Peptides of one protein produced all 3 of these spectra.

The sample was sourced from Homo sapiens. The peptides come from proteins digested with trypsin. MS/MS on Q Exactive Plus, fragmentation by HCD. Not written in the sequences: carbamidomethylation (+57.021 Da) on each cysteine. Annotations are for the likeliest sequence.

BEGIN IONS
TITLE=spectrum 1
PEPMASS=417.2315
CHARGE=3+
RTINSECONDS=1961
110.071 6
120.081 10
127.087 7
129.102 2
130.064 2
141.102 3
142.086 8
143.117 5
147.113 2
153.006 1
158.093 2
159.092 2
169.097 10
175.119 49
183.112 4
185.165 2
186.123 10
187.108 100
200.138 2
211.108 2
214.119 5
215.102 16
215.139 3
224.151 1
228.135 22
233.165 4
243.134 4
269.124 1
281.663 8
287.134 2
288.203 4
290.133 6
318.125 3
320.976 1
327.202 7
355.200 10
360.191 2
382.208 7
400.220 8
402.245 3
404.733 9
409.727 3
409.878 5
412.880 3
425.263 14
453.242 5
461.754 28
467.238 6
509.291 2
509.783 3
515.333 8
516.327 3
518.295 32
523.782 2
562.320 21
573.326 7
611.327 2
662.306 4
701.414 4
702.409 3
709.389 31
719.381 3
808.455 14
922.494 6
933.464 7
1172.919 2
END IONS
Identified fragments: 110.071 (imm. H) | 120.081 (imm. F) | 158.093 (y1-NH3) | 175.119 (y1) | 186.123 (internal NV-CO) | 187.108 (a2) | 200.138 (internal IN-CO) | 214.119 (internal NV) | 215.102 (b2) | 228.135 (internal IN) | 281.663 (y4^2) | 288.203 (y2) | 327.202 (internal VIN) | 355.200 (y5^2) | 404.733 (y6^2) | 425.263 (y3) | 453.242 (y7-NH3^2) | 461.754 (y7^2) | 509.783 (y8-NH3^2) | 518.295 (y8^2) | 562.320 (y4) | 709.389 (y5) | 808.455 (y6) | 922.494 (y7)
Call: DVINVFHHLR - near certain

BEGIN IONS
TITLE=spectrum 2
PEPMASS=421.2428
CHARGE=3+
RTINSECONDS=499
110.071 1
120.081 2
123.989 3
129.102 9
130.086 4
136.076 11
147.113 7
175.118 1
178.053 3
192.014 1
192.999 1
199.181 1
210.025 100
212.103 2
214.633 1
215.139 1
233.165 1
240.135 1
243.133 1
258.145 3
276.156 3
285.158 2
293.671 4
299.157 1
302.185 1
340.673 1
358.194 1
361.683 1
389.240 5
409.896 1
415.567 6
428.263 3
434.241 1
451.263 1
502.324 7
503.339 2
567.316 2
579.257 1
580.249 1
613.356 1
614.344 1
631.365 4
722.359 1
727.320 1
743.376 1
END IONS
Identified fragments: 129.102 (b2^2) | 130.086 (y1-NH3) | 136.076 (imm. Y) | 147.113 (y1) | 258.145 (y2-H2O) | 276.156 (y2) | 389.240 (y3) | 415.567 (p-NH3^3) | 451.263 (b4-NH3) | 502.324 (y4) | 567.316 (y9^2) | 614.344 (y5-NH3) | 631.365 (p^2) | 743.376 (b6-NH3)
Call: KKPNYELLEK - near certain

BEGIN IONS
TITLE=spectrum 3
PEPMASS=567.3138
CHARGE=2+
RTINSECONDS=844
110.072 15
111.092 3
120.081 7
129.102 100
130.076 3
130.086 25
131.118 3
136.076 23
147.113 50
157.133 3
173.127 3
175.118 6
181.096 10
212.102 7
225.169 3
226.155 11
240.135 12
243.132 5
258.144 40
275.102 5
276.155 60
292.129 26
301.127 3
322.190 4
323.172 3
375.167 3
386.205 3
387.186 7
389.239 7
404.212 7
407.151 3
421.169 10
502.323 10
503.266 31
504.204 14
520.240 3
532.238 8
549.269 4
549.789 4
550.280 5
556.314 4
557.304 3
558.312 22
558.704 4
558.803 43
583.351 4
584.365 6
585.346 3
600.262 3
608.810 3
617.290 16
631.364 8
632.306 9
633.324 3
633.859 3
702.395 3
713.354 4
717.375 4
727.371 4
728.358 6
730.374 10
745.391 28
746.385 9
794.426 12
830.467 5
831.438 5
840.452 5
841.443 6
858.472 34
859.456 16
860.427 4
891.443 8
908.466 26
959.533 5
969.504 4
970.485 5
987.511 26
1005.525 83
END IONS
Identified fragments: 129.102 (y1-H2O) | 130.086 (y1-NH3) | 136.076 (imm. Y) | 147.113 (y1) | 212.102 (internal PN) | 226.155 (b2) | 243.132 (b4-H2O^2) | 258.144 (y2-H2O) | 276.155 (y2) | 322.190 (b3-H2O) | 323.172 (b3-NH3) | 375.167 (internal PNY) | 389.239 (y3) | 502.323 (y4) | 503.266 (b4) | 520.240 (internal NYEL) | 558.312 (p-H2O^2) | 558.803 (p-NH3^2) | 617.290 (internal PNYEL) | 631.364 (y5) | 632.306 (b5) | 727.371 (b6-H2O) | 728.358 (b6-NH3) | 730.374 (internal PNYELL) | 745.391 (b6) | 794.426 (y6) | 840.452 (b7-H2O) | 841.443 (b7-NH3) | 858.472 (b7) | 891.443 (y7-NH3) | 908.466 (y7) | 969.504 (b8-H2O) | 970.485 (b8-NH3) | 987.511 (b8) | 1005.525 (y8)
Call: KPNYELLEK - near certain

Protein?
Cyclin-L1 (CCNL1, Q9UK58).

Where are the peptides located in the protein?
DVINVFHHLR (148-157), KKPNYELLEK (292-301), KPNYELLEK (293-301).

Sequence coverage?
The peptides include 20 of the 526 residues of the protein (4%).